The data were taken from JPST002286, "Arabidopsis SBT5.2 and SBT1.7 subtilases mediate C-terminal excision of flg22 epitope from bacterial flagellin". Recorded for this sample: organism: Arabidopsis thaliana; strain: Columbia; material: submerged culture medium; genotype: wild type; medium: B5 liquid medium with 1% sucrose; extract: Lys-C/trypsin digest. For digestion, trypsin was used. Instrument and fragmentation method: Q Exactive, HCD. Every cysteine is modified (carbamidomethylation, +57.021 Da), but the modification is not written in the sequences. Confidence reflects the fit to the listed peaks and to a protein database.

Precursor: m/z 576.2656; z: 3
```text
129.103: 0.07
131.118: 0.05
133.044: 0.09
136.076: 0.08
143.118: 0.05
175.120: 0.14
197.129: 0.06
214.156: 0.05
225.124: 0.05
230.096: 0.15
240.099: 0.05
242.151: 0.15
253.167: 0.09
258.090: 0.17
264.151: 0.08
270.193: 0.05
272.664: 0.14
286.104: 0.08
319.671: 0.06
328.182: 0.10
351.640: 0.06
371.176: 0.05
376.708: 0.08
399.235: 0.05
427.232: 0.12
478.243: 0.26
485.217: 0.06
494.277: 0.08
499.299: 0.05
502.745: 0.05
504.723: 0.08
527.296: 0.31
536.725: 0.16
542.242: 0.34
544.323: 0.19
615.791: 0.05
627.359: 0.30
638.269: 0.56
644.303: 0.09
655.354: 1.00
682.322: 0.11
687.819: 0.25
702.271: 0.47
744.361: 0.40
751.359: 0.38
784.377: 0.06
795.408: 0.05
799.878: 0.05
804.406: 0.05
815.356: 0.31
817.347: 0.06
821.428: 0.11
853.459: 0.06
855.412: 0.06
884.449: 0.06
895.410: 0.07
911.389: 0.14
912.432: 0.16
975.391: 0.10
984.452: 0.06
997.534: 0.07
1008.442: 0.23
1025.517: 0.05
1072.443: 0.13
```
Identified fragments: 175.120 (y1), 485.217 (y3), 542.242 (y4), 702.271 (y5), 351.640 (y5^2+), 815.356 (y6), 975.391 (y7), 1072.443 (y8), 536.725 (y8^2+), 270.193 (b2), 399.235 (b3), 527.296 (b4), 264.151 (b4^2+), 655.354 (b5), 328.182 (b5^2+), 376.708 (b6^2+), 912.432 (b7), 1025.517 (b8), 478.243 (y4-CH4SO), 638.269 (y5-CH4SO), 751.359 (y6-CH4SO), 911.389 (y7-CH4SO), 1008.442 (y8-CH4SO), 504.723 (y8-CH4SO^2+), 253.167 (b2-NH3), 319.671 (b5-NH3^2+), 895.410 (b7-NH3), 499.299 (a4), 627.359 (a5), 884.449 (a7), 997.534 (a8), 230.096 (PC-CO internal), 258.090 (PC internal), 371.176 (PCL internal), 133.044 (imm C(cam)), 136.076 (imm Y)
Proposed peptide: LREQQPCLCGYM[Oxidation]R
Posterior probability: 99%
Mods: oxidation on M12 | Elemental formula: C70H115N23O22S3 | Error: +0.0 ppm | Backbone bonds with an ion: 10 of 12 | Neutral mass: 1725.775 Da